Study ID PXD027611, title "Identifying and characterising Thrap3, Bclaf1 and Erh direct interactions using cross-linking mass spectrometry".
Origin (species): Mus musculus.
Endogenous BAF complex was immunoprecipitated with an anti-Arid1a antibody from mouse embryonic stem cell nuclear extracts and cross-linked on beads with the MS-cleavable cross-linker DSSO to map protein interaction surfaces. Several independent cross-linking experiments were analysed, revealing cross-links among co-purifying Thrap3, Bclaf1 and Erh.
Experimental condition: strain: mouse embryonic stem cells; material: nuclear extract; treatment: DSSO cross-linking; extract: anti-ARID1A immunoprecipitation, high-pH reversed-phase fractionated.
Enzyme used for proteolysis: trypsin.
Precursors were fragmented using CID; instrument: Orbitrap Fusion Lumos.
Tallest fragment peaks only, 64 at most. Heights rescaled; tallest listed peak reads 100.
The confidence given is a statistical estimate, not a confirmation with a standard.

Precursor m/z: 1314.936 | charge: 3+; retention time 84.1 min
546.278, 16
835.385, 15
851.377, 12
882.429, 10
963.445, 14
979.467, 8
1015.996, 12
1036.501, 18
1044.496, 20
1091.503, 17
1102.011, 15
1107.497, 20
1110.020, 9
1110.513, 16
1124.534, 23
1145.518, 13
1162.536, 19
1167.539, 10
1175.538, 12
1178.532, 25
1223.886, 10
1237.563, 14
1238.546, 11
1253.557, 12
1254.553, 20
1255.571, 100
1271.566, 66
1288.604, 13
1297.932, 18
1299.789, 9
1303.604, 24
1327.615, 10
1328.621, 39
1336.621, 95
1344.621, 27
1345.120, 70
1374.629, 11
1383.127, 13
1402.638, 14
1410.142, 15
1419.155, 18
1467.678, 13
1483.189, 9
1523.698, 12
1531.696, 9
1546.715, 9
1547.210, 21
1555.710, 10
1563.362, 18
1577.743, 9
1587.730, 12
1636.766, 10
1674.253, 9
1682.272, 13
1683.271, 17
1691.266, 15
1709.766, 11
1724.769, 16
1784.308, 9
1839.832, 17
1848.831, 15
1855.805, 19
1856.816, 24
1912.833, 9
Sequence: VSAPPGSSAQQNM[Oxidation]PPQMM[Oxidation]GGPIQASAEVAQQGTMWQGR, probability 75%; or VSAPPGSSAQQNMPPQM[Oxidation]M[Oxidation]GGPIQASAEVAQQGTMWQGR, probability 10%; or something unlisted, probability 15%
The doubt is over which residue is modified.
Protein: AT-rich interactive domain-containing protein 1A (Arid1a, A2BH40); Species: Mus musculus; Observed mass: 3941.786 Da
Marked peaks, taking the likeliest candidate:
1336.621	y25^2
1271.566	b13
1124.534	b12
1107.497	b12-NH3
1162.536	y10
1036.501	y20^2
1091.503	y9
546.278	y4
1110.513	y21^2 13C
1724.769	b17
835.385	y7
1410.142	y26^2
963.445	y8
1145.518	y10-NH3
1175.538	y22^2
1253.557	b13-H2O
882.429	b10
1327.615	y25-H2O^2
1674.253	y31^2
1531.696	y14-NH3
1110.020	y21^2